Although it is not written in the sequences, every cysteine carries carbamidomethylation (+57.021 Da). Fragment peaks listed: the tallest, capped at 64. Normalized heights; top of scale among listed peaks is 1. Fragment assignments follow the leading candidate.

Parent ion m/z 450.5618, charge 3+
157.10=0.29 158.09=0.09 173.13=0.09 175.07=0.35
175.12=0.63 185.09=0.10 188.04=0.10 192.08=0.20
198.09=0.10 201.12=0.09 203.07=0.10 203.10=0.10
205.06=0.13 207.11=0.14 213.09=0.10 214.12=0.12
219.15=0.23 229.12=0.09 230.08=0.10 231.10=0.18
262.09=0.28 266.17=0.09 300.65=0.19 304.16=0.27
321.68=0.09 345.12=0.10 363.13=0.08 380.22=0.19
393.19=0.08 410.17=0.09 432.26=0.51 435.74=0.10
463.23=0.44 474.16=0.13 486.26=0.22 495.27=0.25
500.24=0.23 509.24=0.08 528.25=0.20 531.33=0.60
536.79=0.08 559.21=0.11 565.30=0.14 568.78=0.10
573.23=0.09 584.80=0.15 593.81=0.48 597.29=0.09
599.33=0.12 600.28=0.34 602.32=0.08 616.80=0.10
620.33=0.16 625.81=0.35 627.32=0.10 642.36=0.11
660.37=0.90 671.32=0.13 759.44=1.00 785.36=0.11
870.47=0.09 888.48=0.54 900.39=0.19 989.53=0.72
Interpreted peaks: 759.44 -> y6 | 660.37 -> y5 | 989.53 -> y8 | 175.12 -> y1 | 531.33 -> y4 | 888.48 -> y7 | 432.26 -> y3 | 593.81 -> y11-CH4SO^2+ | 625.81 -> y11^2+ | 157.10 -> b2 | 262.09 -> internal-GGM[Oxidation] | 304.16 -> y2 | 495.27 -> y8^2+ | 486.26 -> y8-H2O^2+ | 380.22 -> y6^2+ | 231.10 -> internal-TE | 205.06 -> internal-GM[Oxidation] | 214.12 -> b3 | 642.36 -> y5-H2O | 568.78 -> y9^2+ | 616.80 -> y11-H2O^2+ | 213.09 -> internal-TE-H2O | 435.74 -> y7-H2O^2+ | 203.10 -> internal-TE-CO | 158.09 -> y1-NH3 | 266.17 -> y4^2+ | 229.12 -> internal-EV | 597.29 -> y10^2+ | 201.12 -> internal-EV-CO | 870.47 -> y7-H2O | 321.68 -> y5-H2O^2+ | 573.23 -> b6-H2O | 363.13 -> internal-GGM[Oxidation]T | 536.79 -> y9-CH4SO^2+
Plausible peptides:
1. VGGM[Oxidation]TEVEVKER (confident)
Elemental formula: C55H96N16O21S
Monoisotopic mass: 1348.6657 Da
Precursor mass error: -1.5 ppm
Bonds covered: 11 of 11
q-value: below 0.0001
Organism: Ruegeria pomeroyi
Likely also present: DSFVDNAHSNSR, 3+, precursor 450.20. Ions: 203.07 -> b2 | 463.23 -> y4 | 600.28 -> y5 | 671.32 -> y6 | 785.36 -> y7 | 900.39 -> y8

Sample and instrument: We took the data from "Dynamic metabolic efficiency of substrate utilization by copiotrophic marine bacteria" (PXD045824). Species in the dataset: Alteromonas macleodii and Ruegeria pomeroyi DSS-3. Digestion: trypsin. MS/MS acquired on Orbitrap Fusion.